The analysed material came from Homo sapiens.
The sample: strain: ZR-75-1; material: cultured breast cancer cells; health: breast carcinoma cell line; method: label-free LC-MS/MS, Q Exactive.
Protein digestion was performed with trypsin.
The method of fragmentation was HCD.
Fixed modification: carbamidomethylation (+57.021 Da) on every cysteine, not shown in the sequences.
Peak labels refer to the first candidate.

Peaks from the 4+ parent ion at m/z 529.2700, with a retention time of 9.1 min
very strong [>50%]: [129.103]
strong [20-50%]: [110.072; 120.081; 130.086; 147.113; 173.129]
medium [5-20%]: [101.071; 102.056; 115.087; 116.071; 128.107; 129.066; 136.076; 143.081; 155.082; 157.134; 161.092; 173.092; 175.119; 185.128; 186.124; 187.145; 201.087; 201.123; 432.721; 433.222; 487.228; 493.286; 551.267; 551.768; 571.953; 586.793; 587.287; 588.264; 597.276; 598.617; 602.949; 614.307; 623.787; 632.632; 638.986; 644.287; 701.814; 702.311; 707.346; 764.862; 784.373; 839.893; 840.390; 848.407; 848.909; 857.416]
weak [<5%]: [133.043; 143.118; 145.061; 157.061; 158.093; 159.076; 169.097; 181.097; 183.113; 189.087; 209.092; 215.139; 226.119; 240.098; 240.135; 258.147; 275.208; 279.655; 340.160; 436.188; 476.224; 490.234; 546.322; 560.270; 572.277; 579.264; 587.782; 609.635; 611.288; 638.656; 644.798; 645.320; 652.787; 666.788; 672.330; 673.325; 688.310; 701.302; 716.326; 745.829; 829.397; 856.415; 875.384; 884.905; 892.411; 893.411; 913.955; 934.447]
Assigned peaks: 102.06 is immonium E, 110.07 is immonium H, 129.10 is y1-H2O, 130.09 is y1-NH3, 133.04 is immonium C(cam), 147.11 is y1, 173.13 is a2, 183.11 is b2-H2O, 201.12 is b2, 258.15 is y2-H2O, 436.19 is y3, 487.23 is GKDW internal, 571.95 is y13+++, 609.64 is y14+++, 614.31 is y9++, 638.66 is y15+++, 638.99 is y15+++ iso1, 672.33 is y16+++, 707.35 is y10++, 764.86 is y11++, 848.41 is y13-H2O++, 848.91 is y13-NH3++, 857.42 is y13++, 913.96 is y14++, 934.45 is y7
Best hit: VTSLGKDWHRPCLKCEK
Conf.: firm
Elemental formula: C91H148N28O26S2
Theoretical neutral mass: 2113.0561 Da
Bond coverage: 10 of 16
Protein match: Cysteine-rich protein 1 (CRIP1, P50238)
Species: Homo sapiens